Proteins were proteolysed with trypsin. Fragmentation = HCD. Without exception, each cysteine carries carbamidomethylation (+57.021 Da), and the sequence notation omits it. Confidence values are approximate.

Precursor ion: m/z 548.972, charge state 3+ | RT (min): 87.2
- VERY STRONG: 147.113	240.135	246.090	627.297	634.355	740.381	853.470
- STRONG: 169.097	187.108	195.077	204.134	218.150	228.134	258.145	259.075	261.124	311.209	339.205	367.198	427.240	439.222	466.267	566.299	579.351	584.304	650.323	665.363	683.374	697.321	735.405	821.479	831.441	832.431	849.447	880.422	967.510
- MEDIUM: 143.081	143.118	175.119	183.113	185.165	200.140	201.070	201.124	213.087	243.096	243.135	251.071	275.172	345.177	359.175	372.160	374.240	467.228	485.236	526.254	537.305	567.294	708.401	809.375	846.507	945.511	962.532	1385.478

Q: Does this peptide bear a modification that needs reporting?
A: The answer is no.

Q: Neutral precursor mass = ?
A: With 1.00728 as the proton mass, (m/z − 1.00728) × 3 = 1643.894 Da.

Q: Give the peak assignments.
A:
634.355	y5+
240.135	internal PAA
147.113	y1+
849.447	y7+
584.304	b7+
566.299	b7-H2O+
339.205	internal PAAV
258.145	y2-NH3+
169.097	b2-H2O+
735.405	y6+
665.363	b8-H2O+
831.441	y7-H2O+
683.374	b8+
187.108	b2+
962.532	y8+
374.240	y3+
275.172	y2+
945.511	y8-NH3+
345.177	b4+
537.305	y4+

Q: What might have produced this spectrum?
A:
  VSGTPAAVINTPYVQK: secure

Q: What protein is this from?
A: 2-nitropropane dioxygenase (AZI85_09120, A0A150WDP3, Bdellovibrio bacteriovorus), residues 231 to 246 (not unique: other genes encoding it, 3).